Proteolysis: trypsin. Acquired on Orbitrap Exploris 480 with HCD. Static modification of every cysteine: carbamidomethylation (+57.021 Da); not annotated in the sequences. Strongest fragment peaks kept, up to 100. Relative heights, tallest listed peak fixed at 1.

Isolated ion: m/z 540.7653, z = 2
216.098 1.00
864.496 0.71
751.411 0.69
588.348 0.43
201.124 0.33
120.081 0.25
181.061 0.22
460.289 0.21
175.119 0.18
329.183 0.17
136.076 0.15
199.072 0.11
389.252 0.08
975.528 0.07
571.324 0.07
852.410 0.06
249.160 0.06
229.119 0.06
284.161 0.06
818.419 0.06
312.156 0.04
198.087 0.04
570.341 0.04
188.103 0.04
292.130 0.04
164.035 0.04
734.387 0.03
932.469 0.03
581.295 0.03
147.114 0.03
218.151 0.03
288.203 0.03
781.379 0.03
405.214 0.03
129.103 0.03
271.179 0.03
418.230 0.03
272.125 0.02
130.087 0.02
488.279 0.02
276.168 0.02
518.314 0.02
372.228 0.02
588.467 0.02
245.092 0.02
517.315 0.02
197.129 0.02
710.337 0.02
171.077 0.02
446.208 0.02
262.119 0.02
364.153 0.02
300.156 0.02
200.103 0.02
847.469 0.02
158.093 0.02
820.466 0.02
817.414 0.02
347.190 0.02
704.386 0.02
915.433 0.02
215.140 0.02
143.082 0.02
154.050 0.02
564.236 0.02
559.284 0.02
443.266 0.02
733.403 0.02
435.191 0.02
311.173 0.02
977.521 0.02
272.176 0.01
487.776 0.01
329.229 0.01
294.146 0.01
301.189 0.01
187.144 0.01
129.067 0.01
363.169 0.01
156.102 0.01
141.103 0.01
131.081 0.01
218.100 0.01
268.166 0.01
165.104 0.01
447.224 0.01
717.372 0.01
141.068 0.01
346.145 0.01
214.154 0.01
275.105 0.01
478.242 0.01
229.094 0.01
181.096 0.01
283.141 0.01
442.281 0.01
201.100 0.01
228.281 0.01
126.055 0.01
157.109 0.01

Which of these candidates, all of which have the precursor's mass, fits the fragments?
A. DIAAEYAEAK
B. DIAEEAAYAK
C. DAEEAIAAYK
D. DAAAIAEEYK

Chosen: A (DIAAEYAEAK).

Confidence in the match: 99%
Matched peaks:
201.124 a2
329.183 y3-H2O
136.076 imm Y
852.410 y8
229.119 b2
581.295 y5
147.114 y1
218.151 y2
781.379 y7
129.103 y1-H2O
418.230 y4
130.087 y1-NH3
710.337 y6
300.156 b3
347.190 y3